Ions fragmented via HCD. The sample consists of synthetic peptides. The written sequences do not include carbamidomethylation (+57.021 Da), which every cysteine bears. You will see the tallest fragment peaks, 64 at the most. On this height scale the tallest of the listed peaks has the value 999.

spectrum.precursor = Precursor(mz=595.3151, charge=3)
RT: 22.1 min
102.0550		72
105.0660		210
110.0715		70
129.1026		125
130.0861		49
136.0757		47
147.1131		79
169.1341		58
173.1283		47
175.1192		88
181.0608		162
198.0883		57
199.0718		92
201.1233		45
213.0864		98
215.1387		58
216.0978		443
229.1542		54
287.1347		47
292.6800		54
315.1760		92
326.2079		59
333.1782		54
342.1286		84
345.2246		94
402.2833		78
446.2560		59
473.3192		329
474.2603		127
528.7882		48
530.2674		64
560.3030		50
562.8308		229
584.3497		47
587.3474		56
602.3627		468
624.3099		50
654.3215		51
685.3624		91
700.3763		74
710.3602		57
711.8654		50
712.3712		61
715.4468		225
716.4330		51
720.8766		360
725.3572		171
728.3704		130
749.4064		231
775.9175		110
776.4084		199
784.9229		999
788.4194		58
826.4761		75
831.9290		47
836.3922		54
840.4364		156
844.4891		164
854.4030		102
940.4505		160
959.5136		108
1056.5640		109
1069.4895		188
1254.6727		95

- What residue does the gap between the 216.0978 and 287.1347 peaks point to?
  The step is 71.0369; alanine (A) has residue mass 71.0371 and matches it.

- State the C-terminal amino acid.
  Lysine, written K.

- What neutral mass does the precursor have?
  Taking the proton mass 1.00728 off the m/z and then multiplying by 3 gives 1782.923 Da.

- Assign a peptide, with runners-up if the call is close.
  SQASRPTPDELEAVRK
Confidence in the match: 99%

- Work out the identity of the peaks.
  147.1131 is y1 +K | 402.2833 is y3 +VR | 473.3192 is y4 +A | 602.3627 is y5 +E | 715.4468 is y6 +L | 844.4891 is y7 +E | 959.5136 is y8 +D | 1056.5640 is y9 +P | 528.7882 is y9++ | 1254.6727 is y11 +PT | 749.4064 is y13++ +SR | 784.9229 is y14++ +A | 216.0978 is b2 +SQ | 287.1347 is b3 +A | 530.2674 is b5 +SR | 728.3704 is b7 +PT | 940.4505 is b9 +PD | 1069.4895 is b10 +E | 129.1026 is y1-H2O | 130.0861 is y1-NH3 | 584.3497 is y5-H2O | 292.6800 is y5-H2O++ | 826.4761 is y7-H2O | 775.9175 is y14-H2O++ | 776.4084 is y14-NH3++ | 840.4364 is y15-NH3++ | 198.0883 is b2-H2O | 199.0718 is b2-NH3 | 710.3602 is b7-H2O | 700.3763 is a7 | 213.0864 is internal PD | 315.1760 is internal ASR | 342.1286 is internal PDE | 102.0550 is immonium E